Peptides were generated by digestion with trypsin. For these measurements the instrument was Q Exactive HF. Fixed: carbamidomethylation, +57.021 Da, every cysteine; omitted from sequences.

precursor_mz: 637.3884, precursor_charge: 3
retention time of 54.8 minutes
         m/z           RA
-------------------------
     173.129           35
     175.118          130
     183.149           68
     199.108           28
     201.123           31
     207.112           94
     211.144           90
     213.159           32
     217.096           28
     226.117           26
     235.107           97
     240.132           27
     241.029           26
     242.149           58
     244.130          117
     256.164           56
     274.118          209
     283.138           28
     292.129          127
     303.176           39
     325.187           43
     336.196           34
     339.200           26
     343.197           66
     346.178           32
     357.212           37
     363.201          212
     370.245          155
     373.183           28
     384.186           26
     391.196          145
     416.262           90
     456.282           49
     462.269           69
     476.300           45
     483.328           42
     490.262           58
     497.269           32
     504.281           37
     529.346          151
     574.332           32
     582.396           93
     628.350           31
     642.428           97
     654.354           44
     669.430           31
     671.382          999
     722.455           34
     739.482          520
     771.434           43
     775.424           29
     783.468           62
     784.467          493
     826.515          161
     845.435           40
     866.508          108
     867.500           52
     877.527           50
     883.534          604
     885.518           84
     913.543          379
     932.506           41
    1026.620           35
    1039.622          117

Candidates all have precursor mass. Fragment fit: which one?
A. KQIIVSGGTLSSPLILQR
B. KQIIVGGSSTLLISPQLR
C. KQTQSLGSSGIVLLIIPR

Candidate A.

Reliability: high, 99%
Fragment assignments: y1 175.118 | int VSG-H2O 226.117 | b2-NH3 240.132 | int VSG 244.130 | y2 303.176 | int IVSG 357.212 | b3 370.245 | y3 416.262 | b4 483.328 | y4 529.346 | b5 582.396 | y5 642.428 | b6 669.430 | y6-NH3 722.455 | y6 739.482 | b8 783.468 | y7 826.515 | b9-H2O 866.508 | b9-NH3 867.500 | y8 913.543 | y9 1026.620
Apparently also in the isolation window: FSGVVLPGQTLR/2 at m/z 637.37, with b2 235.107 | b3 292.129 | b4 391.196 | b5 490.262 | y5 574.332 | y6 671.382 | y7 784.467 | y8 883.534 | y10 1039.622